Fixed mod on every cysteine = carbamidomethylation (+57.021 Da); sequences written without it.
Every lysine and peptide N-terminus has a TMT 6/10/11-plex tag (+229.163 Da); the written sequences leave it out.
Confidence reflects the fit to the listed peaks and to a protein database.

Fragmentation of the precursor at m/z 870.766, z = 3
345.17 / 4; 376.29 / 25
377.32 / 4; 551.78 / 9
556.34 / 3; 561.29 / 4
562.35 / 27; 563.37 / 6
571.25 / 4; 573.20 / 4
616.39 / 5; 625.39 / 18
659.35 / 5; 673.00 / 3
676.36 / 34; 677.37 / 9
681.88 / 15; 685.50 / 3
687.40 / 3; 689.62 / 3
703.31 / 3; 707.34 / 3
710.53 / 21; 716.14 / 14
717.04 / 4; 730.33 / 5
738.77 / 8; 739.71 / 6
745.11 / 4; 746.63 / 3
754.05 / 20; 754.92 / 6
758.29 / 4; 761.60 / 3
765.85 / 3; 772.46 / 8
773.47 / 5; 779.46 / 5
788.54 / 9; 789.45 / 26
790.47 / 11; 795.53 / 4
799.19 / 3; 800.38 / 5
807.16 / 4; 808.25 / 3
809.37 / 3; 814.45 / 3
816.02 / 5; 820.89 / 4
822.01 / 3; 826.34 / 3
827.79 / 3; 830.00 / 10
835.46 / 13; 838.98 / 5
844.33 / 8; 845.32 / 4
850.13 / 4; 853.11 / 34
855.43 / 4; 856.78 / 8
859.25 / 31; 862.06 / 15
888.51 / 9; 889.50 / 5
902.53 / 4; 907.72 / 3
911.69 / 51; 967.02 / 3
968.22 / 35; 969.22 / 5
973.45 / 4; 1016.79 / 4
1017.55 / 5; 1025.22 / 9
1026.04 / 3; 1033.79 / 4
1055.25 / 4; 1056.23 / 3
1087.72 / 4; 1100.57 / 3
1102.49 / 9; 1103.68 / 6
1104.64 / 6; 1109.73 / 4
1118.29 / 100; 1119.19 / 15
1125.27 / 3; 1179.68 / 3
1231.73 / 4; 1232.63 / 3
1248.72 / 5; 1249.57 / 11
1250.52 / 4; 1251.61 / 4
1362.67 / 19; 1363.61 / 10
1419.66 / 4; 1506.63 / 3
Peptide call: DPENCQEFLGSSEVINWK (prob. 99%)
Formula: C109[13C]8H178N26[15N]2O37S; Calculated monoisotopic mass: 2609.2837 Da; Intensity explained: 64%; Bonds covered: 14 of 17; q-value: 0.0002; Source protein: Glycine N-acyltransferase (Glyat, Q5PQT3); Precursor neutral mass: 2609.276 Da; Order taken from the database: P2-E3, N4-Q6
Fragment assignments:
- y1, 376.29
- y2, 562.35
- y3, 676.36
- y4, 789.45
- y5, 888.51
- y6, 1017.55
- y7, 1104.64
- y9, 1248.72
- b1, 345.17
- b3, 571.25
- b6, 973.45
- b7, 1102.49
- b7^2+, 551.78
- b8, 1249.57
- b9, 1362.67
- b10, 1419.66
- b10^2+, 710.53
- b11, 1506.63
- b11^2+, 754.05
- b13^2+, 862.06
- b14^2+, 911.69
- b15^2+, 968.22
- b16^2+, 1025.22
- b17^2+, 1118.29
- y3-17, 659.35
- y4-17, 772.46
- b12-18^2+, 788.54
- b13-18^2+, 853.11
- b9^2+ or y10^2+, 681.88
- y1 isotope, 377.32
- y2 isotope, 563.37
- y3 isotope, 677.37
- y4-17 isotope, 773.47
- y4 isotope, 790.47
- y5 isotope, 889.50
- b7 isotope, 1103.68
- b8 isotope, 1250.52
- b9 isotope, 1363.61

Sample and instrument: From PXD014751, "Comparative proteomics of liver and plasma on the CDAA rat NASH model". organism=Rattus norvegicus. Experimental condition: strain: Han Wistar (RjHan:WI); time: 12 weeks on diet; diet: CDAA and CSAA animals mixed in one TMT plex. Digested with trypsin. Fragment spectra were generated by CID and measured on Orbitrap Fusion Lumos. The fragment scans are low resolution (about ±0.5 m/z).